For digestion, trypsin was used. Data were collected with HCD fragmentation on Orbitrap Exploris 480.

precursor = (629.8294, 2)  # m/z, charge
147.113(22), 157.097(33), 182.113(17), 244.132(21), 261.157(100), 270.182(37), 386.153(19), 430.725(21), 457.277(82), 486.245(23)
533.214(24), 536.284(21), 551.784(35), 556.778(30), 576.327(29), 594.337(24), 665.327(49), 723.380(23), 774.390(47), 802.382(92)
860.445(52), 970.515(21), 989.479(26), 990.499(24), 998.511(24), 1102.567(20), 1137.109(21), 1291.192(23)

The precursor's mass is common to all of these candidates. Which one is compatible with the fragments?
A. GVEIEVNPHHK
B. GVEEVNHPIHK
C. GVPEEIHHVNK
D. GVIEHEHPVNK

D fits best. For the b and y ions, the match counts are 7 for A, 5 for B, 7 for C and 17 for D.

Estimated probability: 0.99
Assignments:
- y1, 147.113
- y2, 261.157
- y4, 457.277
- y5, 594.337
- y6, 723.380
- y7, 860.445
- y7 2+, 430.725
- y8, 989.479
- y9, 1102.567
- y9 2+, 551.784
- b2, 157.097
- b3, 270.182
- b5, 536.284
- b6, 665.327
- b7, 802.382
- b9, 998.511
- b10 2+, 556.778
- y2-NH3, 244.132
- y8-H2O 2+, 486.245
- a7, 774.390
- a9, 970.515
- int(EHEH), 533.214